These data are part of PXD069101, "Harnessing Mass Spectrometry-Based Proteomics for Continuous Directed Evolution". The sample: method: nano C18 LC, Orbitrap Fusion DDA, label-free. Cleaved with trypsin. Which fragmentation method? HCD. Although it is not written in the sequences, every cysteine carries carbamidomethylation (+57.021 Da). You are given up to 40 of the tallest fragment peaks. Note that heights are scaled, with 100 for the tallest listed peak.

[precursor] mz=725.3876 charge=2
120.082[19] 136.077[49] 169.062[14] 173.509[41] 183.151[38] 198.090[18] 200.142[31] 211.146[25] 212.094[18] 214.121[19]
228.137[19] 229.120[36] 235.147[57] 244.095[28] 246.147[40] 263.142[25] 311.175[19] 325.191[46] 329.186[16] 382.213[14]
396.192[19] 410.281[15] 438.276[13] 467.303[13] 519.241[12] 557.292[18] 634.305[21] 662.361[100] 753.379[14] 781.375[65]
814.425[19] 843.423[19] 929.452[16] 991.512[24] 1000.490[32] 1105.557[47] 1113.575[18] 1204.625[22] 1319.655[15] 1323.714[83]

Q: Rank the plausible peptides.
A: YVYAHFPINVNI - 0.99

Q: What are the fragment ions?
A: imm(F) = 120.082 | imm(Y) = 136.077 | y2-H2O = 228.137 | y2-NH3 = 229.120 | a2 = 235.147 | y2 = 246.147 | b2 = 263.142 | int(PIN) = 325.191 | int(YAHF) = 519.241 | b5 = 634.305 | a6 = 753.379 | b6 = 781.375 | b8 = 991.512 | b9 = 1105.557 | b10 = 1204.625

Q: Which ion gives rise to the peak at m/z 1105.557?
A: m/z 1105.557 represents b9, namely the first 9 residues (YVYAHFPIN), charge 1+.